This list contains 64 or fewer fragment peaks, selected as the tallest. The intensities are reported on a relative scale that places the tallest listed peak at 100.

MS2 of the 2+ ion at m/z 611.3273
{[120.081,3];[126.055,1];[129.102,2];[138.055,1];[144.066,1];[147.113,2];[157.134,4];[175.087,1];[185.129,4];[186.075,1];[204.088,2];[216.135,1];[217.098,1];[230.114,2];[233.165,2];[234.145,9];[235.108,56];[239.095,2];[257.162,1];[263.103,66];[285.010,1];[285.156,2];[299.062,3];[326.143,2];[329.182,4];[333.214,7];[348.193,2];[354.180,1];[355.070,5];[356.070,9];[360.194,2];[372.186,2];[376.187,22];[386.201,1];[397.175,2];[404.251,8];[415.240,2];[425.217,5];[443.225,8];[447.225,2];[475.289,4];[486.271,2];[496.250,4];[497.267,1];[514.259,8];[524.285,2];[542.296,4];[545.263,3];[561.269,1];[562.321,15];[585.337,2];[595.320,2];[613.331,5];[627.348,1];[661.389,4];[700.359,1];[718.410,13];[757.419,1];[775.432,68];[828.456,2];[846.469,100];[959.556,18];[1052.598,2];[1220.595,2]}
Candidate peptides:
1. DFIAGGVSAAVSK (0.99)
Modified residues: none
Mass error: -0.0 ppm
Share of listed intensity explained: 81%
Bonds covered: 11 of 12
Protein match: ADP/ATP translocase (LOC113492335, A0A7E5VBE7)
Position in protein: 13-25
Measured neutral mass: 1220.640 Da
Fragment ions: y10 = 846.469, y9 = 775.432, b2 = 263.103, a2 = 235.108, b3 = 376.187, y11 = 959.556, y6 = 562.321, y8 = 718.410, y2 = 234.145, y4 = 404.251, y3 = 333.214, int. IA = 185.129, y5 = 475.289, int. IA-CO = 157.134, int. VSAA = 329.182, y7 = 661.389, immonium F = 120.081, b4 = 447.225, a3 = 348.193, y10-H2O = 828.456, y1-H2O = 129.102, int. AGGV = 285.156, y1 = 147.113, int. SAA = 230.114, b6 = 561.269, y9-H2O = 757.419, y2-H2O = 216.135

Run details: Organisms in this study: Spodoptera frugiperda and Trichoplusia ni. The peptides result from digestion with trypsin. Where isotope peaks gave a fragment's charge, it was converted to its singly charged m/z.